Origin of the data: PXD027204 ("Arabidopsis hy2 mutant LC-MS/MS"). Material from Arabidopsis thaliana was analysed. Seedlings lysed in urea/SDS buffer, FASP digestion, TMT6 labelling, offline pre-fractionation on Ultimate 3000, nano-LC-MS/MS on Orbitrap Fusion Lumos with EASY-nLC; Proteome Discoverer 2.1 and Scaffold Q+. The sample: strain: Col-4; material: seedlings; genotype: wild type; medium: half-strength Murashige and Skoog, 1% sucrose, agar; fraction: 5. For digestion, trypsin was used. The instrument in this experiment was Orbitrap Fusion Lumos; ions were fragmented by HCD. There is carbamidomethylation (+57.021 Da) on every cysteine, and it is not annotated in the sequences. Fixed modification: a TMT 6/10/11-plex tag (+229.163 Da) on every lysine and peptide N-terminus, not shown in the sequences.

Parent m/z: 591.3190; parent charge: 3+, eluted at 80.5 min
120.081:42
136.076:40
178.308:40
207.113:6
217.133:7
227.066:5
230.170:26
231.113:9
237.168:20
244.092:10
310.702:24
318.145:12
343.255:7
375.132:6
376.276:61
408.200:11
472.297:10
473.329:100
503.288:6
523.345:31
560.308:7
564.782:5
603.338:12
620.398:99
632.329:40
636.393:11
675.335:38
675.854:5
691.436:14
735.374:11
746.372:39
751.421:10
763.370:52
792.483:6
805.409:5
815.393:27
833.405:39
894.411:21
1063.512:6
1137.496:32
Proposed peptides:
  MAAGDASFTAPFK, 99%
PTMs: only the fixed ones | Molecular formula: C75[13C]8H128N16[15N]2O22S | Error: -1.6 ppm | Explained intensity: 50% | Bonds covered: 10 of 12 | Precursor neutral mass: 1770.935 Da
Fragment ions:
120.081:42 imm. F
136.076:40 ?
178.308:40 ?
207.113:6 ?
217.133:7 ?
227.066:5 ?
230.170:26 intact tag
231.113:9 ?
237.168:20 ?
244.092:10 internal AGD
310.702:24 y3++
318.145:12 ?
343.255:7 ?
375.132:6 ?
376.276:61 y1+
408.200:11 ?
472.297:10 ?
473.329:100 ?
503.288:6 b3+
523.345:31 y2+
560.308:7 b4+
564.782:5 ?
603.338:12 ?
620.398:99 y3+
632.329:40 ?
636.393:11 ?
675.335:38 b5+
675.854:5 ?
691.436:14 y4+
735.374:11 ?
746.372:39 b6+
751.421:10 ?
763.370:52 ?
792.483:6 y5+
805.409:5 a7+
815.393:27 b7-H2O+
833.405:39 b7+
894.411:21 ?
1063.512:6 b9-H2O+
1137.496:32 ?
Probably co-isolated: LECMMQDYPK/3 at m/z 591.63, with b2+ (472.297); y2+ (473.329); b3+ (632.329); y3+ (636.393); y4+ (751.421); b4+ (763.370); b5+ (894.411); b7+ (1137.496)